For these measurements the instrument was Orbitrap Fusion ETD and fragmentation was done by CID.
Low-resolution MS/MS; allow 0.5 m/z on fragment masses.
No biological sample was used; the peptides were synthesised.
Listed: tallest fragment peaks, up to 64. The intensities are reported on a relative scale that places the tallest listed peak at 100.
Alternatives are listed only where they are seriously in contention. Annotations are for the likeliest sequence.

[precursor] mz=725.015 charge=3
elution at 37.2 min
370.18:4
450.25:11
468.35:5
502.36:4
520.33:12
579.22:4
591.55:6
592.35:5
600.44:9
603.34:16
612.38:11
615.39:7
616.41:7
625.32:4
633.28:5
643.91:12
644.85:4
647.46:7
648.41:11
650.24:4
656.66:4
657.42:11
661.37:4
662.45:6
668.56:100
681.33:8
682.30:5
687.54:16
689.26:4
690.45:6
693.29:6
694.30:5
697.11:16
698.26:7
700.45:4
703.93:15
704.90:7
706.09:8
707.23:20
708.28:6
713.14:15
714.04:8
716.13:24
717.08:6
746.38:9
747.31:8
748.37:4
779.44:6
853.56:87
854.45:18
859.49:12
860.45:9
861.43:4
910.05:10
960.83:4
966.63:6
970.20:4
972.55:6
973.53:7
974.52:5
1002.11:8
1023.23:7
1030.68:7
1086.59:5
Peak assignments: 603.34: y5 | 520.33: y8++ | 600.44: y9++ | 643.91: y10++ | 853.56: y14++ | 910.05: y15++ | 1002.11: y17++ | 668.56: y17+++ | 1030.68: y18++ | 687.54: y18+++ | 468.35: b5 | 706.09: b13++ | 746.38: y6-NH3 | 450.25: b5-H2O | 661.37: b7-H2O
Assignment: LGPSIPNAHSC[+57.0215]EM[+15.9949]C[+57.0215]ILVMK (confidence 85%); else LGPSIPNAHSC[+57.0215]EMC[+57.0215]ILVM[+15.9949]K (confidence 10%)
Molecular formula: C91H153N25O28S4
Cleavages seen: 9 of 18
Measured neutral mass: 2172.023 Da